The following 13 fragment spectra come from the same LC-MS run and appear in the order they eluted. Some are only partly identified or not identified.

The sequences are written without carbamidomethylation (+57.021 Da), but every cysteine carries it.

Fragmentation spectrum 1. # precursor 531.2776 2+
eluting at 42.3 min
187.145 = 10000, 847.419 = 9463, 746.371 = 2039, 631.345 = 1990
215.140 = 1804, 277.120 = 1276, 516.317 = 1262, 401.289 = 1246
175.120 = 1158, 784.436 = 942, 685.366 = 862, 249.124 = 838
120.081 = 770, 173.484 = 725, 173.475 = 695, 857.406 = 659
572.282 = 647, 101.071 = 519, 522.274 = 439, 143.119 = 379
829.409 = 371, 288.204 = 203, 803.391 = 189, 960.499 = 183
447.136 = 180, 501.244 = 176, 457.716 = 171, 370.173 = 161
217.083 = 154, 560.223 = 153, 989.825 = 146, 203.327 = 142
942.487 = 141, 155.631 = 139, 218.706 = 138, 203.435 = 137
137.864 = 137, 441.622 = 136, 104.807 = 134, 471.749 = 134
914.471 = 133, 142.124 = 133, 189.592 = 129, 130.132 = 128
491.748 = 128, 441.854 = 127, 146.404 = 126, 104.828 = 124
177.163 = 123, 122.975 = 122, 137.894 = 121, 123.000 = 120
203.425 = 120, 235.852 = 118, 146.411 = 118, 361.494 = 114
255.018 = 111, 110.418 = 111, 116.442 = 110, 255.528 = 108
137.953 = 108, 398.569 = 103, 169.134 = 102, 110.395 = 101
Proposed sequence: TLTDDDILR
Estimated confidence: very strong, 99%
Lower-ranked matches: -
Matched peaks: 175.120 -> y1; 187.145 -> a2; 215.140 -> b2; 217.083 -> TD internal; 288.204 -> y2; 401.289 -> y3; 447.136 -> TDDD internal; 471.749 -> y8-H2O++; 516.317 -> y4; 522.274 -> parent-H2O++; 631.345 -> y5; 746.371 -> y6; 829.409 -> y7-H2O; 847.419 -> y7; 942.487 -> y8-H2O; 960.499 -> y8

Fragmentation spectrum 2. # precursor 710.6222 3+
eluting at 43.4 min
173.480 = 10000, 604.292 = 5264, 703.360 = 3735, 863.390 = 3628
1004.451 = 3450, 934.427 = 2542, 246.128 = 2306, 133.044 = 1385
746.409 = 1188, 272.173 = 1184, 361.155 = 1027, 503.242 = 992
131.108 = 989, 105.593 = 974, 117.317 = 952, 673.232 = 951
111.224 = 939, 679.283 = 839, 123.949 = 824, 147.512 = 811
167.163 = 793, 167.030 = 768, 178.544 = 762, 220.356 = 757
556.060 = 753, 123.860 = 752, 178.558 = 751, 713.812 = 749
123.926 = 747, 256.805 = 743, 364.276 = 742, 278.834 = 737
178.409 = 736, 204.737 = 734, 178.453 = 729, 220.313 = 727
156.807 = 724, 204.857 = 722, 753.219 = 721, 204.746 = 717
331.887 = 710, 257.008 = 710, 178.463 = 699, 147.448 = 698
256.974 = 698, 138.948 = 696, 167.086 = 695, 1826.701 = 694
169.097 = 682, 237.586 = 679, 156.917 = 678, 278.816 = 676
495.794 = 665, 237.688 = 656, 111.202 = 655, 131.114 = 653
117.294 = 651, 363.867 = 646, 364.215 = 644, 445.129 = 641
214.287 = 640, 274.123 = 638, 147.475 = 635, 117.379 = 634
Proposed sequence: CLSYGPDCNEACVTACPR
Estimated confidence: strong, 90%
Lower-ranked matches: -
Matched peaks: 133.044 -> a1; 246.128 -> a2; 272.173 -> y2; 274.123 -> b2; 361.155 -> b3; 503.242 -> y4; 604.292 -> y5; 703.360 -> y6; 863.390 -> y7; 934.427 -> y8

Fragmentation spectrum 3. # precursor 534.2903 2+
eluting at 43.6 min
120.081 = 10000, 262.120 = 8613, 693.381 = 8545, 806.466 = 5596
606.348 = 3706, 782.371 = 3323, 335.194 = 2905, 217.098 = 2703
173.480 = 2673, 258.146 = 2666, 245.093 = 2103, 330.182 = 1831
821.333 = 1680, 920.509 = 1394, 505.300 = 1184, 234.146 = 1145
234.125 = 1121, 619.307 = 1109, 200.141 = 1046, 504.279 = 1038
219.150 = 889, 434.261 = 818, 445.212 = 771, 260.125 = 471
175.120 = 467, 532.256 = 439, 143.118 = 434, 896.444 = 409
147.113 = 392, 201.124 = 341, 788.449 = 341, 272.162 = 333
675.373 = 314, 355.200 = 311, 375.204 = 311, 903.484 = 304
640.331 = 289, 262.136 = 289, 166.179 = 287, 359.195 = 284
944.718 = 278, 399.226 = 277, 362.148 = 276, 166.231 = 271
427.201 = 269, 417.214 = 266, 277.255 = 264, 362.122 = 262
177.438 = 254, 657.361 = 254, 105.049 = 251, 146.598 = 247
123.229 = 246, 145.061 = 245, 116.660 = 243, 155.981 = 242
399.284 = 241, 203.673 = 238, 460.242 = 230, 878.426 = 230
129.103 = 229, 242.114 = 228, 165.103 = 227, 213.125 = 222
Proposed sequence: FNISTAVTSK
Estimated confidence: very strong, 99%
Lower-ranked matches: -
Matched peaks: 120.081 -> imm. F; 129.103 -> y1-H2O; 147.113 -> y1; 201.124 -> IS internal; 234.125 -> a2; 234.146 -> y2; 242.114 -> STA-H2O internal; 245.093 -> b2-NH3; 260.125 -> STA internal; 262.120 -> b2; 272.162 -> TAV internal; 335.194 -> y3; 359.195 -> STAV internal; 375.204 -> b3; 434.261 -> y4; 445.212 -> b4-NH3; 505.300 -> y5; 606.348 -> y6; 675.373 -> y7-H2O; 693.381 -> y7; 788.449 -> y8-H2O; 806.466 -> y8; 903.484 -> y9-NH3; 920.509 -> y9

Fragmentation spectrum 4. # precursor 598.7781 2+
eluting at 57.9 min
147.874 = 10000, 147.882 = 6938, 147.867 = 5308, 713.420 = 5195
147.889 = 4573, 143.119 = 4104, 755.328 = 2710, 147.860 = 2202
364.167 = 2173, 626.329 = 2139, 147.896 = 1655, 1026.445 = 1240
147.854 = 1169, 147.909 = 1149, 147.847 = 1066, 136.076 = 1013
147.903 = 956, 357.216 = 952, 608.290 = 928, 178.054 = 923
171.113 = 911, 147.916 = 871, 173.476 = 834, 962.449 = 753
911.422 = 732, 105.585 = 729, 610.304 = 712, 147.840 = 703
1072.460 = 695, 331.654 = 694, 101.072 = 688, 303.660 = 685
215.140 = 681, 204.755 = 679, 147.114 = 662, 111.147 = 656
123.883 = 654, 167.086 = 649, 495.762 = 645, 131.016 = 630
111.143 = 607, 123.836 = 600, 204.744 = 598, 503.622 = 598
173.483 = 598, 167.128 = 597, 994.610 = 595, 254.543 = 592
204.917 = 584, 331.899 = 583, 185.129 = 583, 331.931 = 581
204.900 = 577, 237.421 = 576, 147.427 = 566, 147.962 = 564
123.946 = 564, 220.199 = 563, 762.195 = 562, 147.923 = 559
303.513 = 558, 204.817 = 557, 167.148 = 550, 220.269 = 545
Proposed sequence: GIDGVM[Oxidation]MLGCK
Estimated confidence: strong, 95%
Lower-ranked matches: -
Matched peaks: 143.119 -> a2; 147.114 -> y1; 171.113 -> b2; 364.167 -> y3; 608.290 -> y5; 755.328 -> y6; 911.422 -> y8; 962.449 -> y9-CH4SO; 1026.445 -> y9

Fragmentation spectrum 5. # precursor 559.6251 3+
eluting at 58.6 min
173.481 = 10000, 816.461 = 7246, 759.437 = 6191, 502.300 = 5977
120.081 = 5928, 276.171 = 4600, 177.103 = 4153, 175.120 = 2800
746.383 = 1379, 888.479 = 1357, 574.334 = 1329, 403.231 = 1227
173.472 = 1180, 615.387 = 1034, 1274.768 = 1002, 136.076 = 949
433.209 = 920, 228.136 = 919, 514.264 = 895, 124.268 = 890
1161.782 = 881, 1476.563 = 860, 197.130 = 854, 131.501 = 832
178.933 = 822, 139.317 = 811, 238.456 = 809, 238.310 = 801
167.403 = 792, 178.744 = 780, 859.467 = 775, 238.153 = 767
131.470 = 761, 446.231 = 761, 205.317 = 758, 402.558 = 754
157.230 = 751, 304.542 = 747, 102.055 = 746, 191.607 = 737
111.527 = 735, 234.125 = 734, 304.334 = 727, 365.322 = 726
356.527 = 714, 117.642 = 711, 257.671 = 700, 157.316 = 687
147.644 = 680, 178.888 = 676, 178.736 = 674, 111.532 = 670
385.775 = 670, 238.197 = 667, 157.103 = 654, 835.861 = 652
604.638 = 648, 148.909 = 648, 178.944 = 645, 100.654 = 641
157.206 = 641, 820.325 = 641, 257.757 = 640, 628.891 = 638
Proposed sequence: QIASNAGFEGSIVVER
Estimated confidence: strong, 90%
Lower-ranked matches: -
Matched peaks: 102.055 -> imm. E; 120.081 -> imm. F; 175.120 -> y1; 403.231 -> y3; 502.300 -> y4; 514.264 -> b5; 615.387 -> y5; 759.437 -> y7; 888.479 -> y8

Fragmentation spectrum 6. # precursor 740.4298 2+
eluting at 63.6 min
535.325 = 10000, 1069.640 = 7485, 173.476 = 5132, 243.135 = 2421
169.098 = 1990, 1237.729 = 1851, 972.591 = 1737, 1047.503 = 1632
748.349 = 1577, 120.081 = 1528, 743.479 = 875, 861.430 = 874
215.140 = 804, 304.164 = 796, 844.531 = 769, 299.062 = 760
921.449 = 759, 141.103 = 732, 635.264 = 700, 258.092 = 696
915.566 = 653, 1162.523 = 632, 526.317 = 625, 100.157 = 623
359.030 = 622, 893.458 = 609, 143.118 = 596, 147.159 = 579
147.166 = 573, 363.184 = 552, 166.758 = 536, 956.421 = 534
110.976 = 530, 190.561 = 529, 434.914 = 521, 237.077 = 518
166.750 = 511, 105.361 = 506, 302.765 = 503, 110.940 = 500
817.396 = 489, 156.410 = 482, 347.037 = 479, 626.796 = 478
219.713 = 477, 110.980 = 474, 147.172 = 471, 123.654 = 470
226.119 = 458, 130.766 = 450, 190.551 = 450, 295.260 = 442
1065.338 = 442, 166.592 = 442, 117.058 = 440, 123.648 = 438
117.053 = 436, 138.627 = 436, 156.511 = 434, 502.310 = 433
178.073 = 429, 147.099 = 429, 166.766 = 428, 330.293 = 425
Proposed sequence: LEPAPGATSVVVALR
Estimated confidence: strong, 90%
Lower-ranked matches: -
Matched peaks: 141.103 -> PA-CO internal; 169.098 -> PA internal; 215.140 -> a2; 226.119 -> APG internal; 243.135 -> b2; 526.317 -> y11-H2O++; 535.325 -> y11++; 743.479 -> y7; 844.531 -> y8; 915.566 -> y9; 972.591 -> y10; 1069.640 -> y11; 1237.729 -> y13
Likely co-fragmented peptide: IGFDGELIDTDER [z=2] - 304.164 -> y2; 635.264 -> y5; 748.349 -> y6; 861.430 -> y7; 1047.503 -> y9; 1162.523 -> y10

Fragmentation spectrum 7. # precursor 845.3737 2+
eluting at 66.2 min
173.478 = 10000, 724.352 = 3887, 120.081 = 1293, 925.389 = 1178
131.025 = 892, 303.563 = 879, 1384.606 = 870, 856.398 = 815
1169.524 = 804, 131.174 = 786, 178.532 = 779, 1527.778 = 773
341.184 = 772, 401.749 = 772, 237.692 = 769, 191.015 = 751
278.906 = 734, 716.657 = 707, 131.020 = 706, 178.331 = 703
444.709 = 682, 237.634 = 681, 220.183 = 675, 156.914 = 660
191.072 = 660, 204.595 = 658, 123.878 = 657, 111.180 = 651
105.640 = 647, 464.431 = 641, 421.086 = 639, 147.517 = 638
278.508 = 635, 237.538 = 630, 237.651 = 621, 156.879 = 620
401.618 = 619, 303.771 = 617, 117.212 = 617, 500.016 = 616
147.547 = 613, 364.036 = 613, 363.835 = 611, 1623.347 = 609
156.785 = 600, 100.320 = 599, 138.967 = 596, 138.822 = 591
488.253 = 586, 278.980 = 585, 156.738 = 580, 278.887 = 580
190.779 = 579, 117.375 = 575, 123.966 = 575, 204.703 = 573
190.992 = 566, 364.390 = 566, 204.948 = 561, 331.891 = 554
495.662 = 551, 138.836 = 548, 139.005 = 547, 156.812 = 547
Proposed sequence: TGFNTMIYDEDEVR
Estimated confidence: weak, 60%
Lower-ranked matches: -
Matched peaks: 120.081 -> imm. F; 925.389 -> y7; 1169.524 -> y9; 1384.606 -> y11

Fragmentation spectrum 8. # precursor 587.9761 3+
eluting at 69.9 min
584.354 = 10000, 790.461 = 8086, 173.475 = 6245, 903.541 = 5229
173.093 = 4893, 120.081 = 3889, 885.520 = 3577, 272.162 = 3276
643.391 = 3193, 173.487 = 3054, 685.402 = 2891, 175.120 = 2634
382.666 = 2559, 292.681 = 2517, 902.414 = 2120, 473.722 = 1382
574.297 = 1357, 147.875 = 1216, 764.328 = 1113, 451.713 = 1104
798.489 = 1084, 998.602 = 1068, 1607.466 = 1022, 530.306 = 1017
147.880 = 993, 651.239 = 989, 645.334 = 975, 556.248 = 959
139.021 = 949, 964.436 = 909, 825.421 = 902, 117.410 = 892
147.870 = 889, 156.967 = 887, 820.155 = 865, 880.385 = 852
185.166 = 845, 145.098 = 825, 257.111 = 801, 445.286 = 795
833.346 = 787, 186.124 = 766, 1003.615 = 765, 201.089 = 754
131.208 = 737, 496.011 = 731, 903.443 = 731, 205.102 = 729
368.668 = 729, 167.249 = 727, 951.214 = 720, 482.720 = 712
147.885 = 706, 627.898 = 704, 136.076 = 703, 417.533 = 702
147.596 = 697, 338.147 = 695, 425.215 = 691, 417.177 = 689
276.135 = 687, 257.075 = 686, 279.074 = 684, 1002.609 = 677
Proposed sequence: IPDADHDISITPAQLR
Estimated confidence: strong, 90%
Lower-ranked matches: -
Matched peaks: 175.120 -> y1; 292.681 -> y5++; 382.666 -> b7++; 473.722 -> b9-H2O++; 482.720 -> b9++; 584.354 -> y5; 651.239 -> PDADHD internal; 685.402 -> y6; 764.328 -> b7; 798.489 -> y7; 885.520 -> y8; 964.436 -> b9; 998.602 -> y9
Likely co-fragmented peptide: GAFVWGQNPCAGGANAGK [z=3] - 276.135 -> b3; 574.297 -> y7; 645.334 -> y8; 902.414 -> y10

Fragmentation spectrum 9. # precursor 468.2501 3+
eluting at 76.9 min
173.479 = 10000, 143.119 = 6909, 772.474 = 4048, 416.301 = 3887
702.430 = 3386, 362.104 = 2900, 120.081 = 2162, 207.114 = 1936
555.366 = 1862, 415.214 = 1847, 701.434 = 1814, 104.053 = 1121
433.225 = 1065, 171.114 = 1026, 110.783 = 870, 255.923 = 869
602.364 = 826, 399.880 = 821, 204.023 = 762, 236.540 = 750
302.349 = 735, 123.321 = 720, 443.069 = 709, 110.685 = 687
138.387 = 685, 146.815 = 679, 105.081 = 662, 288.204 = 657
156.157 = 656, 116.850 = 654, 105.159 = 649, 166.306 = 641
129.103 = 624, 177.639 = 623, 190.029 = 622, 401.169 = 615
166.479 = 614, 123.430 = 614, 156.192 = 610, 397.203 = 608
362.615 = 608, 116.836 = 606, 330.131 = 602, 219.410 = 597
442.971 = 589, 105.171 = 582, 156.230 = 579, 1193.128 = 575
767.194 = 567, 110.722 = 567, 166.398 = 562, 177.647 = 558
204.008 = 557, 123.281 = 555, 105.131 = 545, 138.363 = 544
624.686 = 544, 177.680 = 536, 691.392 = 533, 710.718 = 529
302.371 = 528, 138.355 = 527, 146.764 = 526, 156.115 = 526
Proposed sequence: GLMDDVAVADIRK
Estimated confidence: strong, 90%
Lower-ranked matches: -
Matched peaks: 104.053 -> imm. M; 129.103 -> y1-H2O; 143.119 -> a2; 171.114 -> b2; 330.131 -> DDV internal; 362.104 -> MDD internal; 401.169 -> DDVA internal; 416.301 -> y3; 602.364 -> y5; 701.434 -> y6; 772.474 -> y7

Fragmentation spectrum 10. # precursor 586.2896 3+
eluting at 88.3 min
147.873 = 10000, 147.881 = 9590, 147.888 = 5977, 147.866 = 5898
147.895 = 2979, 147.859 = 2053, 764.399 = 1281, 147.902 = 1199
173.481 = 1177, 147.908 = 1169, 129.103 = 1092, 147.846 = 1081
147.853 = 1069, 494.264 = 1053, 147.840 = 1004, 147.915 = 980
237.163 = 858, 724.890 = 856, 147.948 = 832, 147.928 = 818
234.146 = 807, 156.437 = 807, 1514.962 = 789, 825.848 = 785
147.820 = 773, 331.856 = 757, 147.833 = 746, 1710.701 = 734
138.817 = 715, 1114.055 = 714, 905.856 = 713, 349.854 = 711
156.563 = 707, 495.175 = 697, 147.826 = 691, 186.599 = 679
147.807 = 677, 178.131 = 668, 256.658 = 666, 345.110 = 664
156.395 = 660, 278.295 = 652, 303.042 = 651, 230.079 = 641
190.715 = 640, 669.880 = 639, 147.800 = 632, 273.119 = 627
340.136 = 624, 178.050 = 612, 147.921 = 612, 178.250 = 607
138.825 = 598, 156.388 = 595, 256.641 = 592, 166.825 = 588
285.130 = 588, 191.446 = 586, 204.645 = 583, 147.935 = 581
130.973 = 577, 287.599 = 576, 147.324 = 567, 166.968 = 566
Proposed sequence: DNPELYRDIFPYSK
Estimated confidence: weak, 60%
Lower-ranked matches: -
Matched peaks: 129.103 -> y1-H2O; 230.079 -> b2; 234.146 -> y2; 494.264 -> y4; 764.399 -> y12++

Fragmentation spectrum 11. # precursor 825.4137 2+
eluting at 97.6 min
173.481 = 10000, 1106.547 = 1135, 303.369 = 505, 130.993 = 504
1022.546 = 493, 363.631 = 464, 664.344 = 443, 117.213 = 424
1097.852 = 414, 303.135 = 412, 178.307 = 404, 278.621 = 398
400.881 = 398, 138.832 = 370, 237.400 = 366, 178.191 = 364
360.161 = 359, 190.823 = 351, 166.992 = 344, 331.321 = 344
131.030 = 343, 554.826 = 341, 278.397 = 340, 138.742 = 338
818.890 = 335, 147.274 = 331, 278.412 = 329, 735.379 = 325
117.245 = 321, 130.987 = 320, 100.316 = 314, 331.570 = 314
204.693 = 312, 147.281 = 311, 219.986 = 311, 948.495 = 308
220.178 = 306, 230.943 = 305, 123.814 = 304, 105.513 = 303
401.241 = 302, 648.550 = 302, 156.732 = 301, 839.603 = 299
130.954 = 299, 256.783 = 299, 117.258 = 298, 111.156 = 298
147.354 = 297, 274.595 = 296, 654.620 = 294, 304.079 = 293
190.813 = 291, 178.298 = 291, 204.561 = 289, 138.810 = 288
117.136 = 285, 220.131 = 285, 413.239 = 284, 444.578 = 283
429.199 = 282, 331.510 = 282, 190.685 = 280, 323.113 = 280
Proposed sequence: MDLALLEEAGTPFSR
Estimated confidence: strong, 90%
Lower-ranked matches: -
Matched peaks: 360.161 -> b3; 664.344 -> y6; 735.379 -> y7; 1106.547 -> y10

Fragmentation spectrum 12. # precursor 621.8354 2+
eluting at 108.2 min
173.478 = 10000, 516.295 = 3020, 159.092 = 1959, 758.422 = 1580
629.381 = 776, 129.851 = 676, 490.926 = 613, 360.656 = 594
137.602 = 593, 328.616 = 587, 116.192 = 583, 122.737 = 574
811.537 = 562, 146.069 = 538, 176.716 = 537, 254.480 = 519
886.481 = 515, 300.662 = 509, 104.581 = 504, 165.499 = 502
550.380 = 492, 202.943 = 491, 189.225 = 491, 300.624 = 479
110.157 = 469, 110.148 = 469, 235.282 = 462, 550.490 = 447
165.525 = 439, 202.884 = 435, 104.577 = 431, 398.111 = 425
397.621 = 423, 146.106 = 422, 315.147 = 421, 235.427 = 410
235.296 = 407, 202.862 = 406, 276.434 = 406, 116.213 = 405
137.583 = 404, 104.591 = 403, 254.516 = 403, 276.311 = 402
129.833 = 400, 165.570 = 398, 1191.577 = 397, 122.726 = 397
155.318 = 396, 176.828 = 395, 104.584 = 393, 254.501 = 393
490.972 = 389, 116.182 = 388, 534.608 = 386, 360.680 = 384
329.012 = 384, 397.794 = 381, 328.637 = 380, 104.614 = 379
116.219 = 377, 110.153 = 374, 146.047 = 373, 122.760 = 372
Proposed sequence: GLWQELPPFR
Estimated confidence: strong, 90%
Lower-ranked matches: -
Matched peaks: 159.092 -> imm. W; 516.295 -> y4; 629.381 -> y5; 758.422 -> y6; 886.481 -> y7

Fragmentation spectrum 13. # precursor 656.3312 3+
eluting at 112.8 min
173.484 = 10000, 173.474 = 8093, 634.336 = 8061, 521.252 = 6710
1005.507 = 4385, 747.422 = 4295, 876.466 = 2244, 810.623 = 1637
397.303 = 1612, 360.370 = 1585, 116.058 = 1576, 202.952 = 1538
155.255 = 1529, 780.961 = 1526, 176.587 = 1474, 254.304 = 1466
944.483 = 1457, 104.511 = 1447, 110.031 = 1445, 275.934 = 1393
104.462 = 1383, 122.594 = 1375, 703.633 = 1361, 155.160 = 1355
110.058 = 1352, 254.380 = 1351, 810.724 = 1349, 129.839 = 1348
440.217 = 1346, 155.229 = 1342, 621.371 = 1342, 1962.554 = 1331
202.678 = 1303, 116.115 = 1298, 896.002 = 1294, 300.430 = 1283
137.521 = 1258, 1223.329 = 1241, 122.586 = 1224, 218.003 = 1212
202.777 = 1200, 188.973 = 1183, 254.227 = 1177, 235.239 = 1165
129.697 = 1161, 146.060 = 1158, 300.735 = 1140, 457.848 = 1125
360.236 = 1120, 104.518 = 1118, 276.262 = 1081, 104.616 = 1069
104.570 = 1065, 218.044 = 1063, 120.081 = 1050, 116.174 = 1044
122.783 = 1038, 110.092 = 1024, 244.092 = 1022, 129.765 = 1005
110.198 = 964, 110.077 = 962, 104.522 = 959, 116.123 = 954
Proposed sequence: YLGGEELTVEEIISCVR
Estimated confidence: strong, 90%
Lower-ranked matches: -
Matched peaks: 244.092 -> GGE internal; 521.252 -> y4; 634.336 -> y5; 747.422 -> y6; 876.466 -> y7; 944.483 -> b9-H2O; 1005.507 -> y8

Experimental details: The sample material stems from Nitratidesulfovibrio vulgaris str. Hildenborough. Cell pellets freeze-thaw lysed, deoxycholate, DTT/IAA, in-solution trypsin digestion, BSA spike, C18 ziptip desalting; nanoLC C18 120-min gradient, Orbitrap Fusion positive mode, CID MS2 in ion trap, label-free. Sample conditions: strain: Hildenborough DSM 644; material: whole cell pellet; treatment: no sulfamethoxazole; dose: 0 µM; medium: hydrogen, acetate, sulfate; time: day 31, late stationary phase; extract: tryptic digest of crude extract. Protein cleavage by trypsin. For these measurements the instrument was Orbitrap Fusion and fragmentation was done by HCD.